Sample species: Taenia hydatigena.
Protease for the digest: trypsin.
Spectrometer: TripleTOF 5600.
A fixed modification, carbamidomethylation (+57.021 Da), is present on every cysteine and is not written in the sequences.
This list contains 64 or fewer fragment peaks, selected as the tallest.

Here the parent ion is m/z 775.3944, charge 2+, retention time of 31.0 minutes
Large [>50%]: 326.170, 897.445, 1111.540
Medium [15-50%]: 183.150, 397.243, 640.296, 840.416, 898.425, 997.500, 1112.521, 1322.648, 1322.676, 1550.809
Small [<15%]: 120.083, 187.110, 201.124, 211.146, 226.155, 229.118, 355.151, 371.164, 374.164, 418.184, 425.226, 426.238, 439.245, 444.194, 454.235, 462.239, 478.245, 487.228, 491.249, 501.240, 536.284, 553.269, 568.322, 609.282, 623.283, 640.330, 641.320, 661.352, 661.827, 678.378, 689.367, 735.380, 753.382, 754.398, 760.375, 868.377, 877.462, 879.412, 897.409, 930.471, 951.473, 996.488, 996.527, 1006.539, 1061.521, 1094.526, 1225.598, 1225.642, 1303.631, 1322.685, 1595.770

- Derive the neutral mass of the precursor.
  Using (m/z − 1.00728) × 2, the mass is 1548.774 Da.

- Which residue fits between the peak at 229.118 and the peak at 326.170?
  The match is proline (P): gap 97.052, residue mass 97.053.

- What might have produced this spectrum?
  {"DIPIDVGSISSFSGR": 0.99}

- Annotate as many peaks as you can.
  553.269 → y5
640.296 → y6
753.382 → y7
840.416 → y8
897.445 → y9
996.527 → y10
1111.540 → y11
661.352 → y13(2+)
229.118 → b2
326.170 → b3
997.500 → b10
623.283 → y6-NH3
735.380 → y7-H2O
1094.526 → y11-NH3
201.124 → a2
120.083 → imm. F

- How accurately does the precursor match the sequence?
  Error -2.7 ppm vs. calculated m/z 775.3965.

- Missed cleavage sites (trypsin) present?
  No missed cleavages.

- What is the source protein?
  Prolyl endopeptidase (TASK_LOCUS843, A0A0R3VU71, Taenia asiatica), residues 389 to 403.